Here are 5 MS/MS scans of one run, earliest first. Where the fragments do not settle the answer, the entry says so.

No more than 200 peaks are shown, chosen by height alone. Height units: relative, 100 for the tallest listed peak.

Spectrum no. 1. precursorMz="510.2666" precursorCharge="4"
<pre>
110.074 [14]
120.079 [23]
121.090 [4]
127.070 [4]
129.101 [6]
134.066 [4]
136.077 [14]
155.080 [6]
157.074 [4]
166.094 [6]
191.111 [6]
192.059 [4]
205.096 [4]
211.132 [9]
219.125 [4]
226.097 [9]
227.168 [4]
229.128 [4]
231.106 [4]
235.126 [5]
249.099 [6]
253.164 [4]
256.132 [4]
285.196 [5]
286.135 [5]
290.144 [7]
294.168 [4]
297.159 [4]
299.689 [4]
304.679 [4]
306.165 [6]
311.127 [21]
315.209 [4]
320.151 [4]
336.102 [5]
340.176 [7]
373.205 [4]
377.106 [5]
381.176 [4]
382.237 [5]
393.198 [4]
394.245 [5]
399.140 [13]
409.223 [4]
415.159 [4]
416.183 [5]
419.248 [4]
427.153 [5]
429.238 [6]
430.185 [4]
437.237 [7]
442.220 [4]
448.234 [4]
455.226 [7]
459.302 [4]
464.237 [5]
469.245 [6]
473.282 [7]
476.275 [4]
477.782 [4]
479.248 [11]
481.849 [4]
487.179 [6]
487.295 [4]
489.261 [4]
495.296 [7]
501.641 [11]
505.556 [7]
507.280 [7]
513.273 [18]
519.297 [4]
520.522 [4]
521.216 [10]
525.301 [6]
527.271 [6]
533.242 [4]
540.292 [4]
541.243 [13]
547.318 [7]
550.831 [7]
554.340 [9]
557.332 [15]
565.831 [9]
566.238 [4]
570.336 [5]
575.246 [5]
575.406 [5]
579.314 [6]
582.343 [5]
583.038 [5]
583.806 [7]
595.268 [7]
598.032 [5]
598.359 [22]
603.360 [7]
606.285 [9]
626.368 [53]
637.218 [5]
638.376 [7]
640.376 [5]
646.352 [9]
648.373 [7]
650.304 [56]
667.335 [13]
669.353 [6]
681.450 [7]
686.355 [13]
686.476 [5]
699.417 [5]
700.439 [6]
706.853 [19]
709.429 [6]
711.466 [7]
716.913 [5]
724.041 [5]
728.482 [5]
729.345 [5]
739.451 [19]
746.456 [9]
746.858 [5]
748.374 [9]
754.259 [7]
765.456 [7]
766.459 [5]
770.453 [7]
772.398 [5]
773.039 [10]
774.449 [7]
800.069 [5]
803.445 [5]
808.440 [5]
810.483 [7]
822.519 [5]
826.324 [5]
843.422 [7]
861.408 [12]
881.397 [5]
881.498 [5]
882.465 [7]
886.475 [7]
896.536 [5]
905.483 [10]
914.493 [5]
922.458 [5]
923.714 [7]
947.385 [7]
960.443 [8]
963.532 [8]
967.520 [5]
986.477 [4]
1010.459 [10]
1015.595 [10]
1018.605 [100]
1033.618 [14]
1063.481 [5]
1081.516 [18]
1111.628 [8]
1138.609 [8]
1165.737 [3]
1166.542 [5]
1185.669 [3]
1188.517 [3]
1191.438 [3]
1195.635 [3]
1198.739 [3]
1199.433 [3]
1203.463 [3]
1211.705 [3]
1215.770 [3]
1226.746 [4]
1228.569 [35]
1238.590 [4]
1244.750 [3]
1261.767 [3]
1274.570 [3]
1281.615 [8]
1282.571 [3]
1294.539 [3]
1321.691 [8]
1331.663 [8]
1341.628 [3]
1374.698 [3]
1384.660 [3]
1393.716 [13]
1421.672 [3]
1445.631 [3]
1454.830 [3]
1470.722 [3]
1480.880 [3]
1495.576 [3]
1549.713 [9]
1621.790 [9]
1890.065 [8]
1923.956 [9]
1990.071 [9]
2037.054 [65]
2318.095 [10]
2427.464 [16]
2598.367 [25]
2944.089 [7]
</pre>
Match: TPRGTLLAFAEARKMSSSD [fairly high]
Modifications: none | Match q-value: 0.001
Peak assignments:
- immonium F, 120.079
- b(6)-H2O++, 304.679
- b(5), 513.273
- y(10)++, 541.243
- b(11)-H2O++, 570.336
- b(11)++, 579.314
- y(11)-NH3++, 606.285
- b(6), 626.368
- y(18)+++, 646.352
- y(12)++, 650.304
- y(13)++, 706.853
- b(7), 739.451
- b(8), 810.483
- y(8), 881.397
- y(9), 1010.459
- y(10)-H2O, 1063.481
- y(10), 1081.516
- y(11), 1228.569
- y(12)-H2O, 1281.615
- y(12)-NH3, 1282.571

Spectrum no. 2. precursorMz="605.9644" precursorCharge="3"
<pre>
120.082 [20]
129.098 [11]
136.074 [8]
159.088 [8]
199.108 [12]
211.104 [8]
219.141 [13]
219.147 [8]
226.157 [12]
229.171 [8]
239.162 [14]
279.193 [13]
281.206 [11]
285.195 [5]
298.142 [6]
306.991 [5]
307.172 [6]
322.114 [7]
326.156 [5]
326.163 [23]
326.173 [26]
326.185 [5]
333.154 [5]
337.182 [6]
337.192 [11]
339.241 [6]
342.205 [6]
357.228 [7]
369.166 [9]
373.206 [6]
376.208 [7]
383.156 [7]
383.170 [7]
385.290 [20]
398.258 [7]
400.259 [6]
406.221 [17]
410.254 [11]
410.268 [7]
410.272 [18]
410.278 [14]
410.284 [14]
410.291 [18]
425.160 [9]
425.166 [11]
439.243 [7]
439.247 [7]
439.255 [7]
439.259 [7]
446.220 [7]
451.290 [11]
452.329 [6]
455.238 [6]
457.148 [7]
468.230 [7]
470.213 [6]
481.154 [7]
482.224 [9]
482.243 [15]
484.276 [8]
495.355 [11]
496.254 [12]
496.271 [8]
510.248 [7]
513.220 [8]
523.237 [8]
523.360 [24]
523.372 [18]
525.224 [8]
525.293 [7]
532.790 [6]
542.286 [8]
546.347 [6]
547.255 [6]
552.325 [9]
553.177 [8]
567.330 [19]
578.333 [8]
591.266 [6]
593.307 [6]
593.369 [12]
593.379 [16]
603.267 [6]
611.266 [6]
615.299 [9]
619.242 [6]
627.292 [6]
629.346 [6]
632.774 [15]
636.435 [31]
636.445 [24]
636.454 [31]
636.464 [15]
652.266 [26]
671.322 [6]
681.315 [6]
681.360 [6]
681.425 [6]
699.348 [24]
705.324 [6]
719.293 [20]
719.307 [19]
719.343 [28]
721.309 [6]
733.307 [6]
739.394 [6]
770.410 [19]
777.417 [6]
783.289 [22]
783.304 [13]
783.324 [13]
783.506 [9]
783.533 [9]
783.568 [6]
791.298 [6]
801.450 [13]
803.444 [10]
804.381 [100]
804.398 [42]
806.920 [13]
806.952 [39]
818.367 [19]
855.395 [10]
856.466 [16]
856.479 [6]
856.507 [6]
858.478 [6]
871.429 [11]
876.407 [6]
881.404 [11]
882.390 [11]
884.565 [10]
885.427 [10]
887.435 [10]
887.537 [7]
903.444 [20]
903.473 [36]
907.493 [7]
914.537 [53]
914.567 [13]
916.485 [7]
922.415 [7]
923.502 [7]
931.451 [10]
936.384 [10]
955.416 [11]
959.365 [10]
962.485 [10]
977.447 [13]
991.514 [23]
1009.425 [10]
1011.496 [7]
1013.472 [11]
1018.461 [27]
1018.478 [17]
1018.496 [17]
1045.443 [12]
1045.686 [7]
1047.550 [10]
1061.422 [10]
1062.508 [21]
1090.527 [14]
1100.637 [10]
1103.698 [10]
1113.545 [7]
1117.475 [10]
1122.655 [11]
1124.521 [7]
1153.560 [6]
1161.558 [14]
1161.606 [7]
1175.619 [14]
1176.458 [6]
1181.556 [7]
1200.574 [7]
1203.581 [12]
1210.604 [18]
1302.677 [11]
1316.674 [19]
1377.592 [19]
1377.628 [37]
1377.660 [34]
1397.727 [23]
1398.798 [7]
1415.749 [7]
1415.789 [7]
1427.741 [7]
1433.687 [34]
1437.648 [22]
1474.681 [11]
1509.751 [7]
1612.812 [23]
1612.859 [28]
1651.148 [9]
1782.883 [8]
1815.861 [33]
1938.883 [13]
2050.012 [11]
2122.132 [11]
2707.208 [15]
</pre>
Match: DPLLLSGTHVMEGSGRM(+15.99) [low]; alternatively DPLLLSGTHVM(+15.99)EGSGRM [very low]
The site of the modification is ambiguous.
Peak assignments (best match):
- b(3), 326.173
- y(7)-H2O++, 383.156
- b(4), 439.255
- y(5), 523.237
- b(5), 552.325
- y(12)++, 632.774
- y(6), 652.266
- y(7)-CH4SO, 719.307
- b(14)++, 719.343
- y(7), 783.304
- y(8)-CH4SO, 818.367
- y(8), 882.390
- b(9)-H2O, 916.485
- y(13), 1377.628
- b(14), 1437.648
- prec, 1815.861

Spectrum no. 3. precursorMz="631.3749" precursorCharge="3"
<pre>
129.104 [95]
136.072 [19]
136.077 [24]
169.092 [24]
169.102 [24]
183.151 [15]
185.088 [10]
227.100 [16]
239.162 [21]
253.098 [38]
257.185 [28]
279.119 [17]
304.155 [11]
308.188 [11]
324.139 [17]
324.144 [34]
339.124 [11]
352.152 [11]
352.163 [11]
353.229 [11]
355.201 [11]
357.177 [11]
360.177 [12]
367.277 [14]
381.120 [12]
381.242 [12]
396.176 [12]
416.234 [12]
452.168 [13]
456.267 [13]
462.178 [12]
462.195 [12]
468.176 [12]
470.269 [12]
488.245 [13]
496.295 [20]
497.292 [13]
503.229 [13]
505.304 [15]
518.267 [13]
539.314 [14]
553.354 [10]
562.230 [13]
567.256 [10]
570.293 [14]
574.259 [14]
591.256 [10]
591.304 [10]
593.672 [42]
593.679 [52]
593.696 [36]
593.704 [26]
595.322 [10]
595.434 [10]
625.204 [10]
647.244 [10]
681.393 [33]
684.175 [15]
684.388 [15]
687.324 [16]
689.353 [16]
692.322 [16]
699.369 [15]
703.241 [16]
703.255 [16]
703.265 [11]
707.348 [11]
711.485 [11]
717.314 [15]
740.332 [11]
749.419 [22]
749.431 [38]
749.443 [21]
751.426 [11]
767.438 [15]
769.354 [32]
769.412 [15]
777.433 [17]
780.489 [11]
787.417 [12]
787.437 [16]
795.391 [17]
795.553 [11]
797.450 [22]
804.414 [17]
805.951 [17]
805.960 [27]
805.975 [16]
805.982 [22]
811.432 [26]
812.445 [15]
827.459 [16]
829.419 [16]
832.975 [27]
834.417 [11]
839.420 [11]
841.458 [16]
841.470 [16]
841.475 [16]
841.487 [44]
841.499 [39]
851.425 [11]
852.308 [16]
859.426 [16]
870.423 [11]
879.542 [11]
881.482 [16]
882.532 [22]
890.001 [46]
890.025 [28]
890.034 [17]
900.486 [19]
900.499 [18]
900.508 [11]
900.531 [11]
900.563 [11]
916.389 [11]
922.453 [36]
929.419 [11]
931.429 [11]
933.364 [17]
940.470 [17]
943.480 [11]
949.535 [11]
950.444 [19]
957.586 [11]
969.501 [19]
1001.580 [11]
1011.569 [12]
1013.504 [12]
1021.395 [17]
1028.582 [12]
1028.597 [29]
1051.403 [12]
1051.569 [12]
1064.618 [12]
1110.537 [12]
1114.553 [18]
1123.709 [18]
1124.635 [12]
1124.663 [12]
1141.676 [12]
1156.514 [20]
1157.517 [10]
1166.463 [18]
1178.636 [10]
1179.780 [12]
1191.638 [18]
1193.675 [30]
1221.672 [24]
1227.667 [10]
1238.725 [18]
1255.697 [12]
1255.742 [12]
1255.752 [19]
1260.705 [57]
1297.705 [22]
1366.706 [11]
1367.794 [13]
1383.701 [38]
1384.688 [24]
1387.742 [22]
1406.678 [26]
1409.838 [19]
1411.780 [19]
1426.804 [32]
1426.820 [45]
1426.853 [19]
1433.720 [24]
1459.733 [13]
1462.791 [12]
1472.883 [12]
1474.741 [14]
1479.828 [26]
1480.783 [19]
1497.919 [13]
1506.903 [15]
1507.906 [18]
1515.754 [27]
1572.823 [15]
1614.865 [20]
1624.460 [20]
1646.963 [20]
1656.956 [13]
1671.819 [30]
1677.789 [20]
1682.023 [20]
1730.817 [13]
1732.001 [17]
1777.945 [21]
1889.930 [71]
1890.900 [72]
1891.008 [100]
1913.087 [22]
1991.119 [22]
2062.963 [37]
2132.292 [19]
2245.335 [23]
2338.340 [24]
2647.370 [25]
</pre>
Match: LPALLENLKLRKQNNGA [fairly high]
Modifications: none | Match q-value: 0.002
Peak assignments:
- a(2), 183.151
- y(5), 503.229
- b(10)++, 553.354
- y(16)+++, 593.679
- y(12)-NH3++, 684.388
- y(13)++, 749.431
- b(7), 751.426
- y(7), 787.437
- y(14)-NH3++, 797.450
- y(14)++, 805.975
- y(15)-NH3++, 832.975
- y(15)++, 841.487
- y(16)-NH3++, 881.482
- y(16)++, 890.025
- y(8), 900.499
- y(9)-NH3, 1011.569
- y(9), 1028.597
- y(10)-NH3, 1124.663
- y(10), 1141.676
- y(11)-NH3, 1238.725
- y(11), 1255.752
- y(12)-NH3, 1367.794
- y(13)-H2O, 1479.828
- y(13)-NH3, 1480.783
- y(15), 1682.023

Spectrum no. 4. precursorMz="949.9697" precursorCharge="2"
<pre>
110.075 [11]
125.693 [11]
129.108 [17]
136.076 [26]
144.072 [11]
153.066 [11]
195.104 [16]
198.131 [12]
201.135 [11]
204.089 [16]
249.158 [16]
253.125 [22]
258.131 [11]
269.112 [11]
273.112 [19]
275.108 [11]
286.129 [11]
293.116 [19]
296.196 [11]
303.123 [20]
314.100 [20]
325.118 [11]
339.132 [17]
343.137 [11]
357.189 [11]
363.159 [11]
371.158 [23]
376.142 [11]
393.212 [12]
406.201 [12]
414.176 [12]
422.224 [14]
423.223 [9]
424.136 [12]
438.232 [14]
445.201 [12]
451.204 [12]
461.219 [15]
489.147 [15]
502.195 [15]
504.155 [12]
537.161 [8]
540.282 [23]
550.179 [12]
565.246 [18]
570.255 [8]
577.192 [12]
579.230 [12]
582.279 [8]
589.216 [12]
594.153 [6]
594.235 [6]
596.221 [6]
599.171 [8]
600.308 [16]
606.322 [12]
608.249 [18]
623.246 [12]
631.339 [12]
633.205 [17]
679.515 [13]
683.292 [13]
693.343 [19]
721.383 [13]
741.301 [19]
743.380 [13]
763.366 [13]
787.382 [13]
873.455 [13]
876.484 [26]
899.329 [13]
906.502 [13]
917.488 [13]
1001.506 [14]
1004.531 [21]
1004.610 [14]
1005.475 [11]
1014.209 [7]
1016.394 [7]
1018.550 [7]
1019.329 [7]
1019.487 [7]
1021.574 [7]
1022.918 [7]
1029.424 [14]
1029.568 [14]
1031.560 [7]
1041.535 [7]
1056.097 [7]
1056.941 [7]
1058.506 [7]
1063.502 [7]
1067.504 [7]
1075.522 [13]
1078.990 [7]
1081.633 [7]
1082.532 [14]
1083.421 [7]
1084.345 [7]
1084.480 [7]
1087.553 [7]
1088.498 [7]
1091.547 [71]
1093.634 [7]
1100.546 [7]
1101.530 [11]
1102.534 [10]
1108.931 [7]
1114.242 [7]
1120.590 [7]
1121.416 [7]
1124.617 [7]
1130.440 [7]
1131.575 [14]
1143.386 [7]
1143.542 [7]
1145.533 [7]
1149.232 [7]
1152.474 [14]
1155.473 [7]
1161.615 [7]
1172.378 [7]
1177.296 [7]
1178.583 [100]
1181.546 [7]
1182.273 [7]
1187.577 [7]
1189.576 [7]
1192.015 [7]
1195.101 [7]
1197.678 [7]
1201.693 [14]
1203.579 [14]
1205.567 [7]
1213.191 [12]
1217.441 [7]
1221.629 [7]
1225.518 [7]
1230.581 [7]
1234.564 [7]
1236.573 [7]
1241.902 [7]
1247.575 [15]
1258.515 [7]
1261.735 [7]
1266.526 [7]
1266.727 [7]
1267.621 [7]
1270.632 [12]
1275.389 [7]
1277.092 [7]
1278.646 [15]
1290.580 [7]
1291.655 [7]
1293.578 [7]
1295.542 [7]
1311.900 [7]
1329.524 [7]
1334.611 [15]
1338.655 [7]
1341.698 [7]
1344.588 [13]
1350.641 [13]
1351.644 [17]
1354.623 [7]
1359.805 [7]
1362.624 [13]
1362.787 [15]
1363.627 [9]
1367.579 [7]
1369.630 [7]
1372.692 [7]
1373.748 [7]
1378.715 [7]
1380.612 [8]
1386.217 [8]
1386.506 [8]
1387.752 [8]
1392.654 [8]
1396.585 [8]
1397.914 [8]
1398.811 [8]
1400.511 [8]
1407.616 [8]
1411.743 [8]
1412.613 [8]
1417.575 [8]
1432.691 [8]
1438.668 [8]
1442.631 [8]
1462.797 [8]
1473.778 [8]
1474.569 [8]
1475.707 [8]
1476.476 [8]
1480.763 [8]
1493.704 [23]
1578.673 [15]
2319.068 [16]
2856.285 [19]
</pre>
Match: LYEDSLSSQVRTQMEL [fairly high]
Modifications: none | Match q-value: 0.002
Peak assignments:
- immonium Y, 136.076
- a(2), 249.158
- b(3), 406.201
- int. EDSL, 445.201
- b(5), 608.249
- y(7), 876.484
- y(8), 1004.531
- b(9)-H2O, 1005.475
- y(9), 1091.547
- y(10), 1178.583
- b(11), 1278.646
- y(11), 1291.655
- b(12)-NH3, 1362.624
- b(12)-NH3 M+1, 1363.627
- y(12), 1378.715
- y(13)-H2O, 1475.707
- y(13), 1493.704

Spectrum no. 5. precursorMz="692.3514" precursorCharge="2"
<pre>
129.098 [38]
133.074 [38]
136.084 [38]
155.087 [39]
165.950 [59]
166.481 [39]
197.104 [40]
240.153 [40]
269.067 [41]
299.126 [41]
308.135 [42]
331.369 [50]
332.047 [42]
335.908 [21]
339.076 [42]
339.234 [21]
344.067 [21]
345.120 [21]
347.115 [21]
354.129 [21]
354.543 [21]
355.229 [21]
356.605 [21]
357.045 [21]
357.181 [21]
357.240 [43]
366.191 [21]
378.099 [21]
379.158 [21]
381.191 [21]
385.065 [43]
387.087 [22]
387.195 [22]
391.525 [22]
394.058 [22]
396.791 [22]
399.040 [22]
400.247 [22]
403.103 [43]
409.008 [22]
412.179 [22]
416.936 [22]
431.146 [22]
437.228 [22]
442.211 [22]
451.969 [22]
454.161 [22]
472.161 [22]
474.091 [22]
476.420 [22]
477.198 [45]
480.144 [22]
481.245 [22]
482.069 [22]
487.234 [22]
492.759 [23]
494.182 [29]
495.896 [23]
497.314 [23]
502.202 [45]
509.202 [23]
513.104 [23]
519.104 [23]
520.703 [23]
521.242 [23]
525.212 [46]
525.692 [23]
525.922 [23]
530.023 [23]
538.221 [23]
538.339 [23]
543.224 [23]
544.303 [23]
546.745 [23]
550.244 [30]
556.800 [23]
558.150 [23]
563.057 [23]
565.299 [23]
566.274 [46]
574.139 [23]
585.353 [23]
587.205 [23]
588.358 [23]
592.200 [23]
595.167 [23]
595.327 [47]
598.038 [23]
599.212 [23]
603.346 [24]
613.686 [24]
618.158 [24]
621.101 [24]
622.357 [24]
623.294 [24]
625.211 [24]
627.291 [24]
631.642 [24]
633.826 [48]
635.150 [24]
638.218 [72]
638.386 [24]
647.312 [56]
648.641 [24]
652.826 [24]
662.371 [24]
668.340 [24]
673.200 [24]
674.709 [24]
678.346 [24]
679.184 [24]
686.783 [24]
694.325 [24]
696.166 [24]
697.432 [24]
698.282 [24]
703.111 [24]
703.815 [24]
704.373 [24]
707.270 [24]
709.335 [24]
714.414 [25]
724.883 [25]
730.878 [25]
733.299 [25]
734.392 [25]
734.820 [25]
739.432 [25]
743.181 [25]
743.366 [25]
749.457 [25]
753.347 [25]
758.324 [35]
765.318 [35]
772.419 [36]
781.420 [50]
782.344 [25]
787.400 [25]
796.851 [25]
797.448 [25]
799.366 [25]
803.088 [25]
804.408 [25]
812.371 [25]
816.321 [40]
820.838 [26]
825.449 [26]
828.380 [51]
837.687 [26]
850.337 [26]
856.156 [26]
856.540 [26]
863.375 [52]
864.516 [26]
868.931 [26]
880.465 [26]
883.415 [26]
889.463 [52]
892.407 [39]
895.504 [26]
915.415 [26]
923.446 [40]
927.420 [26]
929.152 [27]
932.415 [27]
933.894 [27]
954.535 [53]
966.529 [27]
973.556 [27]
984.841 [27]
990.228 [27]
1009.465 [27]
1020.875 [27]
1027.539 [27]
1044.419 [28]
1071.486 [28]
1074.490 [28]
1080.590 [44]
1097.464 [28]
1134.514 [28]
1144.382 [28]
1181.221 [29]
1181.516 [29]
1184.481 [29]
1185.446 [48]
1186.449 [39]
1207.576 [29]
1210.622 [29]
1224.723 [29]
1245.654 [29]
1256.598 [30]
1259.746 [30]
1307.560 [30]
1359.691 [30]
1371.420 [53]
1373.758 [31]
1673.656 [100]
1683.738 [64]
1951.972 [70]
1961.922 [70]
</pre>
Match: not identified

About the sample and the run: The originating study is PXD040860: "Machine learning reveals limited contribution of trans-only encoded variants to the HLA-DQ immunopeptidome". The sample was taken from Homo sapiens. Conditions of this sample: run type: fraction series; strain: IHW09013; material: HLA-homozygous B lymphoblastoid cells; medium: RPMI with 15% fetal bovine serum and sodium pyruvate; extract: HLA-DQ-bound peptides (SPVL3 antibody affinity eluate); fraction: RP-HPLC fraction 22. No protease was added before measurement. Recorded on TripleTOF 5600.